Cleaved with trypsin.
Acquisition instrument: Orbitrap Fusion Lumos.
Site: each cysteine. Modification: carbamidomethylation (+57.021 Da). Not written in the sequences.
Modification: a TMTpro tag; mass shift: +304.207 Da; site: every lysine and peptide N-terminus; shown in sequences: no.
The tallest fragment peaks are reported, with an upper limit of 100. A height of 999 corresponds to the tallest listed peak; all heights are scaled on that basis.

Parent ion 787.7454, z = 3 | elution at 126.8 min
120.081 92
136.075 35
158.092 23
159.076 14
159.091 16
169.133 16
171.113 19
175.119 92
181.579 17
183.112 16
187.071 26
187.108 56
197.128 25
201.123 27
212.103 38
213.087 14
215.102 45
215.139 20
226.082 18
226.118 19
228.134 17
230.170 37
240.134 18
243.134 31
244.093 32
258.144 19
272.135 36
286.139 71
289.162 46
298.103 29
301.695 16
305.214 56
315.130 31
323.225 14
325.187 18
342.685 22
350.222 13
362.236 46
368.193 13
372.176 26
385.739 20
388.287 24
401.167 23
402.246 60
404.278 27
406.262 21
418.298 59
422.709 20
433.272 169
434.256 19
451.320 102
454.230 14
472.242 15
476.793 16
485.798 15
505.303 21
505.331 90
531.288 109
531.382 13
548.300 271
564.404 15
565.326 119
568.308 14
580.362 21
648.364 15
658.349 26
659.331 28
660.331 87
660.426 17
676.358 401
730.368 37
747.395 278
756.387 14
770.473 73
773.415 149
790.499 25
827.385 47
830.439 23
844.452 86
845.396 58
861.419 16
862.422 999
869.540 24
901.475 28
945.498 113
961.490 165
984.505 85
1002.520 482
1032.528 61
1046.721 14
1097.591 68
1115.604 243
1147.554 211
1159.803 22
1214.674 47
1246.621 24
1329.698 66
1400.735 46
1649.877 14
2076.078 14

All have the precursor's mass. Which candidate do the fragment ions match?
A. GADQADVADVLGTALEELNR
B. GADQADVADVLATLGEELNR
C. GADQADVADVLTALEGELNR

GADQADVADVLGTALEELNR, option A.

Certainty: confident
Ion assignments: y1 = 175.12; y2 = 289.16; y3 = 402.25; y4 = 531.29; y5 = 660.33; y6 = 773.42; y7 = 844.45; y8 = 945.50; y9 = 1002.52; y10 = 1115.60; y11 = 1214.67; y12 = 1329.70; y13 = 1400.74; b1 = 362.24; b2 = 433.27; b3 = 548.30; b4 = 676.36; b5 = 747.40; b6 = 862.42; b7 = 961.49; b8 = 1032.53; b9 = 1147.55; b10 = 1246.62; y1-NH3 = 158.09; y2-NH3 = 272.14; y6-NH3 = 756.39; y9-H2O = 984.51; y10-H2O = 1097.59; b4-H2O = 658.35; b4-NH3 = 659.33; b5-NH3 = 730.37; b6-NH3 = 845.40; a4 = 648.36; internal-GT = 159.08; internal-VA = 171.11; internal-AD = 187.07; internal-DV-CO = 187.11; internal-DV = 215.10; internal-LE-CO = 215.14; internal-LN = 228.13; internal-LE = 243.13; internal-DQ = 244.09; internal-ADV = 286.14; internal-ADQ = 315.13; internal-LEE = 372.18; internal-DVAD = 401.17; intact tag = 305.21